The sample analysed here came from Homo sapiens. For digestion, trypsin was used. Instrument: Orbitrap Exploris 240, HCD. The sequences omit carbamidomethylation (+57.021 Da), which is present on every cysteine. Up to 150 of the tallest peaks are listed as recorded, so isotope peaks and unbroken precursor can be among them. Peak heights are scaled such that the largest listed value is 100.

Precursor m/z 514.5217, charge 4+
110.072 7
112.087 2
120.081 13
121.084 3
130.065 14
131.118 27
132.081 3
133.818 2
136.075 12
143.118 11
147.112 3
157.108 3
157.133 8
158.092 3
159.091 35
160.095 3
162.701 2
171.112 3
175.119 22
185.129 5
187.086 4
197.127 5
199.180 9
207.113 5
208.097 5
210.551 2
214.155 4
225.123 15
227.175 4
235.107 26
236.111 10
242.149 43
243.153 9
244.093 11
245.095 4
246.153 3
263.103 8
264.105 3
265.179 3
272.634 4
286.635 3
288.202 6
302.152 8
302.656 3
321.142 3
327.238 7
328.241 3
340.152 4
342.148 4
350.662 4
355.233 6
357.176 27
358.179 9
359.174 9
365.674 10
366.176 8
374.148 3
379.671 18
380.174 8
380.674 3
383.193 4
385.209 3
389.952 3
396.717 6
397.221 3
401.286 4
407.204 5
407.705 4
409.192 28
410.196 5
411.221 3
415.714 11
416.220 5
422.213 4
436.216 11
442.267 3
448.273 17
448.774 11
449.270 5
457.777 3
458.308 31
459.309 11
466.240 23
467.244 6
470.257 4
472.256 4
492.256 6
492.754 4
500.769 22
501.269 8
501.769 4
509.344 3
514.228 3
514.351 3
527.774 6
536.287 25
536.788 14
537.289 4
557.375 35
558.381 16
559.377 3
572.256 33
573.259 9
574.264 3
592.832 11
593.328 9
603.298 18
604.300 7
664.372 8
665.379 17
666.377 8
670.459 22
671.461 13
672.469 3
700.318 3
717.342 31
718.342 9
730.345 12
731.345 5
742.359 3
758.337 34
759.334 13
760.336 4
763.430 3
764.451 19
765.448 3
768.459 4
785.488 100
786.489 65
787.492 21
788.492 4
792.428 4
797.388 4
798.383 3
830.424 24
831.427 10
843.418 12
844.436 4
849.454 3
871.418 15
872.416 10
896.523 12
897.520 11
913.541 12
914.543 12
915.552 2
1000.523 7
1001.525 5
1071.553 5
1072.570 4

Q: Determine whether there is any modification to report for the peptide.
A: No reportable modification.

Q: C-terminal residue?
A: R, arginine.

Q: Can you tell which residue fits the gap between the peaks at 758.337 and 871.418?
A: That is a gap of 113.081, so it matches leucine or isoleucine (L/I) (residue mass 113.084).

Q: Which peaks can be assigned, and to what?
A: 175.119 = y1 +R, 246.153 = y2 +A, 466.240 = y4 +GY, 603.298 = y5 +H, 302.152 = y5++, 717.342 = y6 +N, 359.174 = y6++, 830.424 = y7 +I, 415.714 = y7++, 472.256 = y8++ +I, 1000.523 = y9 +G, 500.769 = y9++, 1071.553 = y10 +A, 536.287 = y10++, 592.832 = y11++ +L, 409.192 = b3 +RHD, 572.256 = b4 +Y, 286.635 = b4++, 758.337 = b5 +W, 379.671 = b5++, 871.418 = b6 +L, 436.216 = b6++, 157.108 = y1-H2O, 158.092 = y1-NH3, 700.318 = y6-NH3, 350.662 = y6-NH3++, 407.204 = y7-NH3++, 492.256 = y9-NH3++, 527.774 = y10-NH3++, 730.345 = a5, 843.418 = a6, 242.149 = int LAG, 355.233 = int LLAG, 422.213 = int INHG, 110.072 = H immonium, 112.087 = R-NH3 immonium, 136.075 = Y immonium, 159.091 = W immonium, 160.095 = W immonium M+1, 243.153 = int LAG M+1, 302.656 = y5++ M+1, 380.174 = b5++ M+1, 380.674 = b5++ M+2, 407.705 = y7-NH3++ M+1, 410.196 = b3 M+1, 416.220 = y7++ M+1, 467.244 = y4 M+1, 492.754 = y9-NH3++ M+1, 501.269 = y9++ M+1, 501.769 = y9++ M+2, 536.788 = y10++ M+1, 537.289 = y10++ M+2, 573.259 = b4 M+1, 574.264 = b4 M+2, 593.328 = y11++ M+1, 604.300 = y5 M+1, 718.342 = y6 M+1, 731.345 = a5 M+1, 759.334 = b5 M+1, 760.336 = b5 M+2, 831.427 = y7 M+1, 872.416 = b6 M+1, 1001.525 = y9 M+1

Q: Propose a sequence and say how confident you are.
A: RHDYWLLAGIINHGYAR
Match confidence: secure
Other possibilities: none